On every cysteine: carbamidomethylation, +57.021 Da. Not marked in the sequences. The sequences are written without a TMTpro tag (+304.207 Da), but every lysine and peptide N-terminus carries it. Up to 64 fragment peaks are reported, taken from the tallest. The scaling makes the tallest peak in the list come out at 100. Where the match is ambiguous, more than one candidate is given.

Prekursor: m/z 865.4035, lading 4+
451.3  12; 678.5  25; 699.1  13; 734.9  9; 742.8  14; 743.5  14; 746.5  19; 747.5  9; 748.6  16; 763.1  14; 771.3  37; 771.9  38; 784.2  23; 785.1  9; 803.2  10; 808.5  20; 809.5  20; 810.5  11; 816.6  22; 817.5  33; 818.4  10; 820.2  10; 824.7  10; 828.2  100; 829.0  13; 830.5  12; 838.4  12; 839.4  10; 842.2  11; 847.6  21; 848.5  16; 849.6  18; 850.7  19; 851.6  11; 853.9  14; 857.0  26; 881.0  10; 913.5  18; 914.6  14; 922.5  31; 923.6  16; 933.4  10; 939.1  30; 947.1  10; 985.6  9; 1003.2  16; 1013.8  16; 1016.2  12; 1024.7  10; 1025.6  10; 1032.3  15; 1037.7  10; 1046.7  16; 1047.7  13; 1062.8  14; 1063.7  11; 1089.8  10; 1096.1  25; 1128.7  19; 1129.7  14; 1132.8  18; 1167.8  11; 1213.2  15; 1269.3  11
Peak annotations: no assignments
Proposed peptides: unassigned
Precursor neutral mass: 3457.585 Da

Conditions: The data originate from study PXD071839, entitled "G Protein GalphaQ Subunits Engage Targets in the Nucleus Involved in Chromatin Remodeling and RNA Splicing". The origin of the sample is Homo sapiens. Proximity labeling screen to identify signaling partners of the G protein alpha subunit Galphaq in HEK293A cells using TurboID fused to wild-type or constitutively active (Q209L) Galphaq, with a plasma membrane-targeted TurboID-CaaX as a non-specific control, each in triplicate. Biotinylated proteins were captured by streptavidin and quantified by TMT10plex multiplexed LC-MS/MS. Experimental condition: strain: HEK293A; material: cells; extract: streptavidin pulldown of biotinylated proteins; multiplexed conditions: Galphaq(Q209L)-TurboID, Galphaq(wild type)-TurboID, TurboID-CaaX control. Protease for the digest: trypsin. Spectra were acquired by CID fragmentation; the instrument was Orbitrap Fusion. Expect fragment mass errors of up to 0.5 m/z.